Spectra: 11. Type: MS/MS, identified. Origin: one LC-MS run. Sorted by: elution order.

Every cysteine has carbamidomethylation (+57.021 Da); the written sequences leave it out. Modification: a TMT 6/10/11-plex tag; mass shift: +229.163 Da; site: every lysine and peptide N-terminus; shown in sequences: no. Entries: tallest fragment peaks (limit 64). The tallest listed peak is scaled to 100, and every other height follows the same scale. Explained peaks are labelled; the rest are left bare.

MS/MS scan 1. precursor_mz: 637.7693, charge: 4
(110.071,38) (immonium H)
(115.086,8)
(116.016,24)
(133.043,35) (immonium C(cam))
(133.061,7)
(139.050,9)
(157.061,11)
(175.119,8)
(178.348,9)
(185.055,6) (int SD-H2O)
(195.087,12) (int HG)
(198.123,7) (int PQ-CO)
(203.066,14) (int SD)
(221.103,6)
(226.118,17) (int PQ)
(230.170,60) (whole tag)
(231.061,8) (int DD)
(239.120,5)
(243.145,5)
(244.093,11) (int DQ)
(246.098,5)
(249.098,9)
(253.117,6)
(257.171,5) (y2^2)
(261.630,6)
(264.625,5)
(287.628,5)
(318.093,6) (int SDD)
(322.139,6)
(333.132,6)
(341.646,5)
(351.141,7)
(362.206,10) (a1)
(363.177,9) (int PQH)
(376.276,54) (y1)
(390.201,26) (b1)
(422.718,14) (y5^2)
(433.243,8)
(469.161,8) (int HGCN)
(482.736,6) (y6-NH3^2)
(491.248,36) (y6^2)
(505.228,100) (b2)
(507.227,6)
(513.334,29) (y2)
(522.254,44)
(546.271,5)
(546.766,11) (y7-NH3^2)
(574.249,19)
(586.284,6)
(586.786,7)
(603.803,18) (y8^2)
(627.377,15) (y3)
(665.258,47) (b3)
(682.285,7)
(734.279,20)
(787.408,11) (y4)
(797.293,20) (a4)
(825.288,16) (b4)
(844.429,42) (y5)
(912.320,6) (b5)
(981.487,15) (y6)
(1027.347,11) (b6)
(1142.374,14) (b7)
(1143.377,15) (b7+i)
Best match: CDCCSDDQAPQHGCNHK as its M+1 isotope (0.98)

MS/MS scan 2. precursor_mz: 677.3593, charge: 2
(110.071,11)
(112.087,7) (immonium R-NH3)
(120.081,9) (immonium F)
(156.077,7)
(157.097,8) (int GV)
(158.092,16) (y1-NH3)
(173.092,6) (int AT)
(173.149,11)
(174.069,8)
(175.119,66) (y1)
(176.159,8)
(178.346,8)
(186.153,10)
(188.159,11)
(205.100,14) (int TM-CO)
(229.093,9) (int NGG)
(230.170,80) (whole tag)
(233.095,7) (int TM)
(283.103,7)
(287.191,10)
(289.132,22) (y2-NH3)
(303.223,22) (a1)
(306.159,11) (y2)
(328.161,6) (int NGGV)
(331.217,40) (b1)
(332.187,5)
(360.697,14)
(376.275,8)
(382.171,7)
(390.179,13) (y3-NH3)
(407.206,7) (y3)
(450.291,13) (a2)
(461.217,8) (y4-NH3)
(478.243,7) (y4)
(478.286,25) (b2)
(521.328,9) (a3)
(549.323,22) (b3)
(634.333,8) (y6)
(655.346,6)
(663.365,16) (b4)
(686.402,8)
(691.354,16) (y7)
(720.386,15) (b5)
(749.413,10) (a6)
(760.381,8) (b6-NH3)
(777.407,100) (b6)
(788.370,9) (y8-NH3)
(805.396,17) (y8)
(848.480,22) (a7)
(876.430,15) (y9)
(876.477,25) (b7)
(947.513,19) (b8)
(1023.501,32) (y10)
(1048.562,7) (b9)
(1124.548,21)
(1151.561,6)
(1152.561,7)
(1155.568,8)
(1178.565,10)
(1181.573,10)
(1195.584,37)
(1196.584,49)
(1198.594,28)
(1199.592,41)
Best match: TFANGGVATMR (0.99)

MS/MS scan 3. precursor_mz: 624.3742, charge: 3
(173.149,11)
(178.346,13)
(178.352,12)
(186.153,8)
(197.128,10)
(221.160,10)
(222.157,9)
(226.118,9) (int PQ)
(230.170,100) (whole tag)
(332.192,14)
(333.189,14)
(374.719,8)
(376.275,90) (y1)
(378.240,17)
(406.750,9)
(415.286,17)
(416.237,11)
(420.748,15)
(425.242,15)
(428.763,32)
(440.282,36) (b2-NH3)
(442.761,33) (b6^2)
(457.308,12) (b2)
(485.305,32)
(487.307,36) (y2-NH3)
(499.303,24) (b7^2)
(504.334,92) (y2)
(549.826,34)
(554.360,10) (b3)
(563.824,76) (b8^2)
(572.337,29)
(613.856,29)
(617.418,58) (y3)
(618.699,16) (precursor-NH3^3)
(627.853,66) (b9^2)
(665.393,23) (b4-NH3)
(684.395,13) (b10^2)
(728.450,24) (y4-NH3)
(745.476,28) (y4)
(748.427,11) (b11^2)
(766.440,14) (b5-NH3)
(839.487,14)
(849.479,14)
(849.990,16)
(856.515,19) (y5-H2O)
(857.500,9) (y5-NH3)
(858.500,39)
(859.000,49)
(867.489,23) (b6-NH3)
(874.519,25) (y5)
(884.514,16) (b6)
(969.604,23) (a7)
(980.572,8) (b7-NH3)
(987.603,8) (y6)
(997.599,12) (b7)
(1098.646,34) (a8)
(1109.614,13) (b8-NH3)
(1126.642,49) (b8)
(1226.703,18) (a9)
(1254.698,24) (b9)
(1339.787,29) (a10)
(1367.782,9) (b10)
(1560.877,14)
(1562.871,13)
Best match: ARPQTTLEQLQK (0.99)

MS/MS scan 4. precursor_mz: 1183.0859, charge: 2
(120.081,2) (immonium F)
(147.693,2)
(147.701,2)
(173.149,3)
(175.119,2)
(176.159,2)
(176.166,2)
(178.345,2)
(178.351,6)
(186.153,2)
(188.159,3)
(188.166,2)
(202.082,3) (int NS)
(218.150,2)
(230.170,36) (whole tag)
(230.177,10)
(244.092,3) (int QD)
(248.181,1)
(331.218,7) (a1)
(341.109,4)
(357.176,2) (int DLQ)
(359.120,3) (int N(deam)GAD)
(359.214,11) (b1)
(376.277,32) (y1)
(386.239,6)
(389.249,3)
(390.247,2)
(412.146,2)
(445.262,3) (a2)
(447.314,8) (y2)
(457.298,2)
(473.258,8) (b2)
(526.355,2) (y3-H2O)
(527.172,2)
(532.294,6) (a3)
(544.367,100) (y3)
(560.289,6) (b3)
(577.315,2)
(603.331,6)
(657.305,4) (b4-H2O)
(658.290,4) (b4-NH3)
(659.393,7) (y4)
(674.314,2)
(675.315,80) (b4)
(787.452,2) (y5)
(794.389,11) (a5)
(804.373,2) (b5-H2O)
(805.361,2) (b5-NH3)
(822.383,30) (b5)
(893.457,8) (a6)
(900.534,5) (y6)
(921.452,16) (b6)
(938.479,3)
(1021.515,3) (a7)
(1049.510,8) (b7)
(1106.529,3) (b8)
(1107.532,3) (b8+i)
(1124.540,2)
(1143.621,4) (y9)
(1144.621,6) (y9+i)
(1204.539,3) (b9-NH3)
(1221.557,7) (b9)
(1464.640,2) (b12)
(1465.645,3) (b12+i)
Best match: ENSDFVQGN(deam)GADLQDPAK as its M+1 isotope (0.90)

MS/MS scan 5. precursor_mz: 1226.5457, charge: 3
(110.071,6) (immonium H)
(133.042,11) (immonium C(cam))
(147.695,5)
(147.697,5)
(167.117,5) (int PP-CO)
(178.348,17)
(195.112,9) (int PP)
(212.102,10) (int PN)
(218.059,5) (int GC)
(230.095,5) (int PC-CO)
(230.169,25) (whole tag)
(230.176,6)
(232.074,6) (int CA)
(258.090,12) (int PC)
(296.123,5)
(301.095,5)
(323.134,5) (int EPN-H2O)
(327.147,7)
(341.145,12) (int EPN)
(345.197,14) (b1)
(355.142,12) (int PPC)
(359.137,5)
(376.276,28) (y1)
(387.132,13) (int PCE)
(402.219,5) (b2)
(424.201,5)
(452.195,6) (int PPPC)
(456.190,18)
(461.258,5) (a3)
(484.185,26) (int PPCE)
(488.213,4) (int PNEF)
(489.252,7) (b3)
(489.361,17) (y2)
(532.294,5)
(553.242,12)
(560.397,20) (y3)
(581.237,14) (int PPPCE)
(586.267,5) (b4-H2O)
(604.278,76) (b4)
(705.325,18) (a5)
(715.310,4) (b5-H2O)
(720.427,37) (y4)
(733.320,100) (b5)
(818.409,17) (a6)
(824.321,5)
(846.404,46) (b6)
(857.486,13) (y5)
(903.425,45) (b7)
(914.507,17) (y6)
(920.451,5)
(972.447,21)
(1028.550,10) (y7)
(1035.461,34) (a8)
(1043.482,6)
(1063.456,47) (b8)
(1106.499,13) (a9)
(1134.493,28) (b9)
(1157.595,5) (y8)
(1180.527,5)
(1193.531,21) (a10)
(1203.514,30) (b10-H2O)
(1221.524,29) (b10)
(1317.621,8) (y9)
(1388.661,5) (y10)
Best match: DGSDELGCASPPPCEPNEFACENGHCALK as its M+1 isotope (0.90); else DGSDELGCASPPPCEPN(deam)EFACENGHCALK (0.10)

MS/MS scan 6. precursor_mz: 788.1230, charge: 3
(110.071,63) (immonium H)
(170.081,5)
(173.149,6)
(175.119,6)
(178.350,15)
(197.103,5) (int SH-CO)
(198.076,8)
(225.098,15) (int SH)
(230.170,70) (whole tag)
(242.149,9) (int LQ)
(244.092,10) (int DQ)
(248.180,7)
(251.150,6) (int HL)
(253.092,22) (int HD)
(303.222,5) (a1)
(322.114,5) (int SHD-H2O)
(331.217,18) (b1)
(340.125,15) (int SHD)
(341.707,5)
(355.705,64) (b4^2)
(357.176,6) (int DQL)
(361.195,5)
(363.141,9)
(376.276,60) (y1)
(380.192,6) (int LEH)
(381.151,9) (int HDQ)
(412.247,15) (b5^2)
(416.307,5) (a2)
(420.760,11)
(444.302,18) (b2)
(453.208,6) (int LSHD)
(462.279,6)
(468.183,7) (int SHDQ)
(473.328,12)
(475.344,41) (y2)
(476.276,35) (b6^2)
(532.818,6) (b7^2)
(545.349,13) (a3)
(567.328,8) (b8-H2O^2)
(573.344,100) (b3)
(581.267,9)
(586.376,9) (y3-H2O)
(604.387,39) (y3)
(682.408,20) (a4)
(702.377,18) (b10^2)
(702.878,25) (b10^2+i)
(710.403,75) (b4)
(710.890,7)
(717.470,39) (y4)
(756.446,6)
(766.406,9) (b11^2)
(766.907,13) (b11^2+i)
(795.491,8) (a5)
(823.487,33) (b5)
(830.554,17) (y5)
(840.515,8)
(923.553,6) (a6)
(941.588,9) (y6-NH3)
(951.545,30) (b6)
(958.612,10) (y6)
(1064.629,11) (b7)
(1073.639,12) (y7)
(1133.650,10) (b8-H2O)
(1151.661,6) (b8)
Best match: TLEHLQLSHDQLLEVK as its M+1 isotope (0.99)

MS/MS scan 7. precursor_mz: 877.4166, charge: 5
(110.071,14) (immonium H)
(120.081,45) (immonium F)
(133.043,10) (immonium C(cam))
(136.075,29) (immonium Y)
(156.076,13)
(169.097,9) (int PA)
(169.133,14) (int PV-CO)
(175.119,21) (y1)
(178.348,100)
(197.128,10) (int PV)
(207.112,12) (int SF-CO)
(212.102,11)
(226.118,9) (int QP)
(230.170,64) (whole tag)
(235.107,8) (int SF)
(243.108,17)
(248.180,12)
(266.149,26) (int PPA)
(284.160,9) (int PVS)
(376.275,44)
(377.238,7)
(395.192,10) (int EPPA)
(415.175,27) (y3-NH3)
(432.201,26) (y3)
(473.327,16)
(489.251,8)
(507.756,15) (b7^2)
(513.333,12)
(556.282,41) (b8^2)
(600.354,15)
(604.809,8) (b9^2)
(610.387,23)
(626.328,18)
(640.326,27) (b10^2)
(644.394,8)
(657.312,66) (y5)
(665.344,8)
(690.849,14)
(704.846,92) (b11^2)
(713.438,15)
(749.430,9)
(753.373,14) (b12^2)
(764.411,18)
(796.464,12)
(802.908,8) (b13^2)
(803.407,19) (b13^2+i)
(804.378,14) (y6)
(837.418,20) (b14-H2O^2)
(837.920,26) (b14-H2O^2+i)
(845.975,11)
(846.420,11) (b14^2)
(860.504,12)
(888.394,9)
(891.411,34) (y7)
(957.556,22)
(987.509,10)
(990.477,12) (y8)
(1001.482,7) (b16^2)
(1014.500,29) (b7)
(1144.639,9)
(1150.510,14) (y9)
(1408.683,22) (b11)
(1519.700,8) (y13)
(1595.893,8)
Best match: ERPGSEEPPAEPVSFYTQPFSHYGQALCVSFPQPCR as its M+2 isotope (0.85)

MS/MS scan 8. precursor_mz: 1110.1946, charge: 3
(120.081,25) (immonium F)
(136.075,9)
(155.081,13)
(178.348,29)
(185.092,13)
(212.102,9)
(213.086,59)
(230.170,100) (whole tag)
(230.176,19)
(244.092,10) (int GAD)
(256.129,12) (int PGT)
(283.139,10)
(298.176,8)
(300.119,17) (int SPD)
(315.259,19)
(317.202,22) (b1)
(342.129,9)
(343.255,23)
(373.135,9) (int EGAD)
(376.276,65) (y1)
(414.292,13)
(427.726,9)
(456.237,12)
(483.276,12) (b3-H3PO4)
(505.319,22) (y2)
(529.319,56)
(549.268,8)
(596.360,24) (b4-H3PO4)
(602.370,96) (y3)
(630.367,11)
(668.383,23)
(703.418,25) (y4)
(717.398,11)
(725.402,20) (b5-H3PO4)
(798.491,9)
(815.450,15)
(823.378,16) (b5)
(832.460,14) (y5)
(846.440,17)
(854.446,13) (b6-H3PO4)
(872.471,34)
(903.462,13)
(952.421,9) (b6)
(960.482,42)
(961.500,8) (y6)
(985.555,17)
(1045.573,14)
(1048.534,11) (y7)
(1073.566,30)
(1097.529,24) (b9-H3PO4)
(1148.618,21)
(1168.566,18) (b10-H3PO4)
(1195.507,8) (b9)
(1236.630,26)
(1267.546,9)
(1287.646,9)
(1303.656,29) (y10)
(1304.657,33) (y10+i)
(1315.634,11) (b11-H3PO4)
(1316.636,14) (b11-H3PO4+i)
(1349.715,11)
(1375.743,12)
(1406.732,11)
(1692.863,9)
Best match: SPS(ph)LEEGADAFISSPDIPGTSEETPEK (0.90); else S(ph)PSLEEGADAFISSPDIPGTSEETPEK (0.05)

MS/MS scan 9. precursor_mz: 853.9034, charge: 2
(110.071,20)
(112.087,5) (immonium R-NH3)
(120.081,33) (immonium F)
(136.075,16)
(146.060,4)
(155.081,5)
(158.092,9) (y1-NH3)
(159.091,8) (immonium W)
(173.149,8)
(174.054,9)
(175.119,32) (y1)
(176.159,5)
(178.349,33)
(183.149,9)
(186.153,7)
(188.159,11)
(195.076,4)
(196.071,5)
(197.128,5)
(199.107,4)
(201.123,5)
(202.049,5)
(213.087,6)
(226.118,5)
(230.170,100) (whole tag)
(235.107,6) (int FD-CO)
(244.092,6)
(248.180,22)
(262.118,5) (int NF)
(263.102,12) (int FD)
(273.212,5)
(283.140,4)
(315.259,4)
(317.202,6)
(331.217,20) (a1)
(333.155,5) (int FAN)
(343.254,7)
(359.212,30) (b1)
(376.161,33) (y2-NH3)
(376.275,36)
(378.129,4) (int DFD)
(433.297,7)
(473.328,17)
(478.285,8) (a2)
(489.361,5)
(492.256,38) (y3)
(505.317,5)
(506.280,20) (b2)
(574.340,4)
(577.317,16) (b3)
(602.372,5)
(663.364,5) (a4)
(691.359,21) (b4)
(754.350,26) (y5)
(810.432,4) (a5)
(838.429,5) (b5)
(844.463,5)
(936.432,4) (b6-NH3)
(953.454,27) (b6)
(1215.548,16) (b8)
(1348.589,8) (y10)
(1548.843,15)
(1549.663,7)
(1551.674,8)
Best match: EFANFDFDVW(diox)R (0.90)

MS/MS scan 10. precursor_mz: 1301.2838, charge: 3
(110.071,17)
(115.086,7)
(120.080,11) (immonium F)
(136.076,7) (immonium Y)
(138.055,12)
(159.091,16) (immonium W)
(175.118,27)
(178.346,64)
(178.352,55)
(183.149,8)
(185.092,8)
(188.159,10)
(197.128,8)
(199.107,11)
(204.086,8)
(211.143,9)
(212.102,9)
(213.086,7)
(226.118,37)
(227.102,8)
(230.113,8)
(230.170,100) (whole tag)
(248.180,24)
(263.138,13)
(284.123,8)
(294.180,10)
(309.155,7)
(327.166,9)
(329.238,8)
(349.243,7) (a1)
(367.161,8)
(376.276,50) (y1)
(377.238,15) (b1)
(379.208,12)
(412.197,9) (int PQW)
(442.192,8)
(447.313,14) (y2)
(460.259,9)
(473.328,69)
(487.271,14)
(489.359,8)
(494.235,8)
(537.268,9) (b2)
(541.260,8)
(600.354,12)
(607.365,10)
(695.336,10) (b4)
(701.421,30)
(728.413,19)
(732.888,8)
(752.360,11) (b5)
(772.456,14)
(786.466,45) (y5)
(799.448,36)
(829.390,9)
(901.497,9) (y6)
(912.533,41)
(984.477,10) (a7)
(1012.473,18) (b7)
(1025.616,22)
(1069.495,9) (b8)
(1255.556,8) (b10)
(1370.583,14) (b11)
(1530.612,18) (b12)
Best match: FCASGPYGGEDCPQWMVPITISTSEDPNQAK as its M+1 isotope (0.90)

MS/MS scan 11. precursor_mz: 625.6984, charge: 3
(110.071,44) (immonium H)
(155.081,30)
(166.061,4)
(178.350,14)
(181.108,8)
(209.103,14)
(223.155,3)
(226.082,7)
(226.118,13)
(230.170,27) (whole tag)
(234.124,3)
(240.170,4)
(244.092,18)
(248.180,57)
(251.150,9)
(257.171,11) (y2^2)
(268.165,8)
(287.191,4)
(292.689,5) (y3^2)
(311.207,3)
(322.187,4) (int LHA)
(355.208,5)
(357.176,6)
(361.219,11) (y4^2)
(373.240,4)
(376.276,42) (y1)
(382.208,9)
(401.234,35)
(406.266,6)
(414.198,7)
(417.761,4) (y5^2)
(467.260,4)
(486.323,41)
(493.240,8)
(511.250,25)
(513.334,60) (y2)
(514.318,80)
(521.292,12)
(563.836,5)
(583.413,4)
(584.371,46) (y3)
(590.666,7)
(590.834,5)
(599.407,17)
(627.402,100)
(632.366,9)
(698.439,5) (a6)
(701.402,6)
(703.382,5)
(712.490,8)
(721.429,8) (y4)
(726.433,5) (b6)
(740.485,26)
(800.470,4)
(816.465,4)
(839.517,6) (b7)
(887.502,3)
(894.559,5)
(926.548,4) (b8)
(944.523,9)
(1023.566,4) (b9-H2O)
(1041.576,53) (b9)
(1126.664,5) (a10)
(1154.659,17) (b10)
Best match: PGALSALSDLHAHK (0.99)

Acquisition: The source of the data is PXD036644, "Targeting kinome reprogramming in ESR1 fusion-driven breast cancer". Species in the dataset: Homo sapiens and Mus musculus. Cryo-pulverized tumors lysed in 8M urea, LysC/trypsin digested, TMT11 labelled, high-pH RP fractionated (96 to 25 fractions); Fe-NTA phosphopeptide enrichment; Easy-nLC 1200 with Orbitrap Fusion Lumos, HCD. Conditions of this sample: material: patient-derived xenograft tumor; clinical group: ER-positive breast cancer; fraction: 05. Cleaved with trypsin. Precursors were fragmented using HCD.